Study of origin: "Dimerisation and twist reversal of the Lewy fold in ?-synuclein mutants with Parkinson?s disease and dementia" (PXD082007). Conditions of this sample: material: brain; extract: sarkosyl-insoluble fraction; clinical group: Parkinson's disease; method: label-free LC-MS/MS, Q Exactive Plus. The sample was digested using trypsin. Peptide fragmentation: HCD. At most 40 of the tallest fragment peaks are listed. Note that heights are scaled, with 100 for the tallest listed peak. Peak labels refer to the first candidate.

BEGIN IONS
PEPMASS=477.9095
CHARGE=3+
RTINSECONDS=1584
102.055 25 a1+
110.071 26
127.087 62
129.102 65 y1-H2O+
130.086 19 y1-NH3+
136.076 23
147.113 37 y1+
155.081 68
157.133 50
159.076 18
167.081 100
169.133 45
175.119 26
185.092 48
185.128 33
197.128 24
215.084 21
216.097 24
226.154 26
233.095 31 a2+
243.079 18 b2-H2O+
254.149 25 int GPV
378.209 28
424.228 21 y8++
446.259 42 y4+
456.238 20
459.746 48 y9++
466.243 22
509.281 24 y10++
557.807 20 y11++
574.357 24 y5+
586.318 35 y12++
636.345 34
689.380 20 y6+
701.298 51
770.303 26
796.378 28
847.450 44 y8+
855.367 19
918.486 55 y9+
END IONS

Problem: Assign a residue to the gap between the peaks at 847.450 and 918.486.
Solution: The observed gap, 71.036, agrees with the residue mass of alanine (A), 71.037.

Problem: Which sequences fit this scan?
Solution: EMGPVASADKPTTK (0.99)

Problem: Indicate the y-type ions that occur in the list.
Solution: y1, y4, y5, y6, y8, y9, y10, y11 and y12.

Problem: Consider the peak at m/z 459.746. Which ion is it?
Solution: m/z 459.746, ion y9++, the last 9 residues (ASADKPTTK), charge 2+.

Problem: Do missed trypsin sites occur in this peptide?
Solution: No missed cleavages.

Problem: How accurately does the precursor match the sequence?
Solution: The theoretical m/z is 477.9098, which gives an error of -0.6 ppm.